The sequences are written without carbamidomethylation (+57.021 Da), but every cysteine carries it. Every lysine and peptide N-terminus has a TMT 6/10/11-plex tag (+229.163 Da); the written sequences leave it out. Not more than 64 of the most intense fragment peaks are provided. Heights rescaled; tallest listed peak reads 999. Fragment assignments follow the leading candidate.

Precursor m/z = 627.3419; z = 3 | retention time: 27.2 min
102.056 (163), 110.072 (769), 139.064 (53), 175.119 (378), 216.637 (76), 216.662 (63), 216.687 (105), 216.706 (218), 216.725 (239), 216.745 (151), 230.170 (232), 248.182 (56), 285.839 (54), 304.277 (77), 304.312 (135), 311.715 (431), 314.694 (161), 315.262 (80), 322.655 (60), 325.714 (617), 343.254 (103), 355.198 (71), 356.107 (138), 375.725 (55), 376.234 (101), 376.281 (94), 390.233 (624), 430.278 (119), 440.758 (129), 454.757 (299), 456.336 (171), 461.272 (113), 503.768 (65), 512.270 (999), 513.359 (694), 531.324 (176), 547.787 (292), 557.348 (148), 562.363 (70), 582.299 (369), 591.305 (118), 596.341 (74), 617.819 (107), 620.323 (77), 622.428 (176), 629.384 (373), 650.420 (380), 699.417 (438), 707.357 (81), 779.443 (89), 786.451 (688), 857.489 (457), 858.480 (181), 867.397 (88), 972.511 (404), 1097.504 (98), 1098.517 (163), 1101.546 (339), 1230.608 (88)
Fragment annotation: 175.12 is y1 +R, 430.28 is y4 +GVV, 531.32 is y5 +T, 314.69 is y6++ +P, 699.42 is y7 +A, 786.45 is y8 +S, 857.49 is y9 +A, 972.51 is y10 +D, 1101.55 is y11 +E, 1230.61 is y12 +E, 343.25 is b1 +I, 456.34 is b2 +I, 513.36 is b3 +G, 650.42 is b4 +H, 325.71 is b4++, 390.23 is b5++ +E, 454.76 is b6++ +E, 512.27 is b7++ +D, 547.79 is b8++ +A, 591.31 is b9++ +S, 582.30 is b9-H2O++, 617.82 is b10-H2O++, 315.26 is a1, 622.43 is a4, 355.20 is int PTGV, 102.06 is immonium E, 110.07 is immonium H, 230.17 is intact tag
Best candidate: IIGHEEDASAPTGVVR (99%)
Modified residues: only the fixed ones
Calculated monoisotopic mass: 1879.0002 Da
Matched intensity: 71%
From protein: Immunity-related GTPase family M protein (Irgm, Q6AYC2)
Location: 100-115
Taxon: Rattus norvegicus
Measured neutral mass: 1879.004 Da
Order not fixed by the main ion series: G13-V15

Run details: Source species: Rattus norvegicus. Recorded for this sample: material: adenohypophysis; multiplexed conditions: negative control and GnRH (gonadorelin) treated. Protease for the digest: trypsin. Spectra were acquired by HCD fragmentation; the instrument was Q Exactive HF.